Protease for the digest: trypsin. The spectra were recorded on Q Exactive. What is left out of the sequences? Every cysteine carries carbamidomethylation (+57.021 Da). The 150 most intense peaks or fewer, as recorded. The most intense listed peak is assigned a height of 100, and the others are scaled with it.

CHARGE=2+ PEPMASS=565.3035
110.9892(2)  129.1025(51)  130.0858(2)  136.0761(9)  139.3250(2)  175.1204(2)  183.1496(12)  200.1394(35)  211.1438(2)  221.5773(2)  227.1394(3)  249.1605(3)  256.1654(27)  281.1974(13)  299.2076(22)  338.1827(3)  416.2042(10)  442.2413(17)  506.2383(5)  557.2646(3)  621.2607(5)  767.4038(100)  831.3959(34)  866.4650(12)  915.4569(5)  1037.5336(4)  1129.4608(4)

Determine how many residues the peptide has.
10 residues long.

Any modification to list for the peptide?
Yes - oxidation on M9.

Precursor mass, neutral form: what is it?
From (m/z − 1.00728) × 2 we get 1128.592 Da.

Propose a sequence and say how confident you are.
AKVPLDSPM(ox)R 0.90

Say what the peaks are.
175.1204: y1+
200.1394: b2+
281.1974: b3-H2O+
299.2076: b3+
416.2042: y7++
442.2413: y4-CH4SO+
506.2383: y4+
557.2646: y5-CH4SO+
621.2607: y5+
767.4038: y7-CH4SO+
831.3959: y7+

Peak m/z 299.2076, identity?
m/z 299.2076 corresponds to b3+, i.e. the first 3 residues (AKV), charge 1+.

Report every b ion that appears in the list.
b2 and b3.

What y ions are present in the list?
y1, y4, y5 and y7.

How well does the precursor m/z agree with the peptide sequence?
The theoretical value, m/z 565.3053, yields a relative error of -3.3 ppm.